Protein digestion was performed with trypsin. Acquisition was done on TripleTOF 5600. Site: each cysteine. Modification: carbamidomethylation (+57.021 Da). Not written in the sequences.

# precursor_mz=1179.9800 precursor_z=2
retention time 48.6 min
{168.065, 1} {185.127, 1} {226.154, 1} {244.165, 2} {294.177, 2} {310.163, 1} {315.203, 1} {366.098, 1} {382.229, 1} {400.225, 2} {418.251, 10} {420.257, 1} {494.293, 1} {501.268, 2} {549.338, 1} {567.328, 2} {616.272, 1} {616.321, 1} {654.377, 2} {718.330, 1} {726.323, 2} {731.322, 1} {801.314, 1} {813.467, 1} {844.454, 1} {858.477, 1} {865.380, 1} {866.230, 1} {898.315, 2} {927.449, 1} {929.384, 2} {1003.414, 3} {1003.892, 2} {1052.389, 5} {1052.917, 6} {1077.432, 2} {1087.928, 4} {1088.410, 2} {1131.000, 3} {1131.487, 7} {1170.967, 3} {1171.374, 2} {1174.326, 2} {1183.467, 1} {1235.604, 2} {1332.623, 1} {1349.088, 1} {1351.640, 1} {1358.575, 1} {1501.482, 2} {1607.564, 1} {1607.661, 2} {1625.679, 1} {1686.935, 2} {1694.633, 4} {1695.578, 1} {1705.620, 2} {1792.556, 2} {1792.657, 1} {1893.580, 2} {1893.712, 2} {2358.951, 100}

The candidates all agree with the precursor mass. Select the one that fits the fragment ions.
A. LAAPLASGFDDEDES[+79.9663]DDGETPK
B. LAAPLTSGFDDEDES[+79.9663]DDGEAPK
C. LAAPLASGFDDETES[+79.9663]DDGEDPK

Best fit: B

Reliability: 99%
Peak identities: b2 = 185.127, y2-H2O = 226.154, y2 = 244.165, y3 = 315.203, y5 = 501.268, b6-H2O = 549.338, b7 = 654.377, y7 = 731.322, b9 = 858.477, y8 = 898.315, y9-H3PO4 = 929.384, y19-H3PO4²⁺ = 1003.414, y18²⁺ = 1003.892, y19²⁺ = 1052.389, y20²⁺ = 1087.928, p-H3PO4²⁺ = 1131.000, p-H2O²⁺ = 1170.967, y13 = 1501.482, y16-H3PO4 = 1694.633, p = 2358.951